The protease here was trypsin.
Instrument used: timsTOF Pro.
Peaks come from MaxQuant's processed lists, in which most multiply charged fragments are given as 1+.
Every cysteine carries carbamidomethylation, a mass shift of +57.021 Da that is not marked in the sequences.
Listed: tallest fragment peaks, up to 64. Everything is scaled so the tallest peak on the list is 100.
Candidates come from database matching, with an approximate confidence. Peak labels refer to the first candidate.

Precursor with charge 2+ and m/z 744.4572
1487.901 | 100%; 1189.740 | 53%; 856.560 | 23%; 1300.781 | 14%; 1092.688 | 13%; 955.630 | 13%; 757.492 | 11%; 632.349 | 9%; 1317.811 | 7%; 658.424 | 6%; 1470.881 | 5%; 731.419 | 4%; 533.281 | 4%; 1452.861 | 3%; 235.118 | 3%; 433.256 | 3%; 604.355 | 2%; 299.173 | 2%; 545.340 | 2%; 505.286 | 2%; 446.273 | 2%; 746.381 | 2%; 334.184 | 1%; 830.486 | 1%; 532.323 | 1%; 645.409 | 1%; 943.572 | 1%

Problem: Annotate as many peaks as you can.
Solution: y(4) = 446.27, y(5) +V = 545.34, y(6) +L = 658.42, y(7) +V = 757.49, y(8) +V = 856.56, y(9) +V = 955.63, y(10) +H = 1092.69, y(11) +P = 1189.74, b(3) +GLQ = 299.17, b(5) +PH = 533.28, b(6) +V = 632.35, b(7) +V = 731.42, b(8) +V = 830.49, b(9) +L = 943.57, y(12)-NH3 = 1300.78, a(5) = 505.29, a(6) = 604.36, precursor = 1487.90, internal-PH = 235.12, internal-PHVV = 433.26, internal-PHVVV = 532.32, internal-PHVVVL = 645.41

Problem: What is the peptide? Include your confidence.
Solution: GLQPHVVVLVATVR
Reliability: 99%

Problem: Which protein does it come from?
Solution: C-1-tetrahydrofolate synthase, cytoplasmic (Mthfd1, Q922D8), residues 689 to 702.

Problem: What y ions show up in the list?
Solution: y4, y5, y6, y7, y8, y9, y10 and y11.

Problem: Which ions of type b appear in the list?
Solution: b3, b5, b6, b7, b8 and b9.